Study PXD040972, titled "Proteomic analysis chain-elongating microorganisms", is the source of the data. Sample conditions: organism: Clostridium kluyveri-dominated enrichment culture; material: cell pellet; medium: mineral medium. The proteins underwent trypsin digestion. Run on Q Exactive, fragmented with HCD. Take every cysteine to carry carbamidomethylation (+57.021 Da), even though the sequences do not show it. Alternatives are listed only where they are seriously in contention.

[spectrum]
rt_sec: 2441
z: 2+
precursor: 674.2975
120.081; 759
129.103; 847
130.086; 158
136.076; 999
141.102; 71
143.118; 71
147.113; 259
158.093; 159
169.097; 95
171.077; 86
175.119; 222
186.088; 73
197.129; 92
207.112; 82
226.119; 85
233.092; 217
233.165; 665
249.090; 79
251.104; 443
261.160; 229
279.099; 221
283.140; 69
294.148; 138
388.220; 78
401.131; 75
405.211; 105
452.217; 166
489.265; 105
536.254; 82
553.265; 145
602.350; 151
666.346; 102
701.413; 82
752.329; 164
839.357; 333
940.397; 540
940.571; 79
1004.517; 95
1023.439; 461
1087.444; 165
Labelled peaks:
120.081 → immonium F
158.093 → y1-NH3
175.119 → y1
233.165 → a2
261.160 → b2
405.211 → y3
536.254 → y4
752.329 → y6
839.357 → y7
940.397 → y8
1023.439 → y9-CH4SO
1087.444 → y9
Proposed peptides:
- FIM(ox)TSSEMTER, probability 0.99
PTMs: oxidation on M3; Elemental formula: C55H90N14O21S2; Error: -3.1 ppm; Intensity explained: 43%; Bonds covered: 7 of 10; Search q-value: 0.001; Observed mass: 1346.580 Da; Stretches of unproven order: F1-I2, S6-E7, T9-E10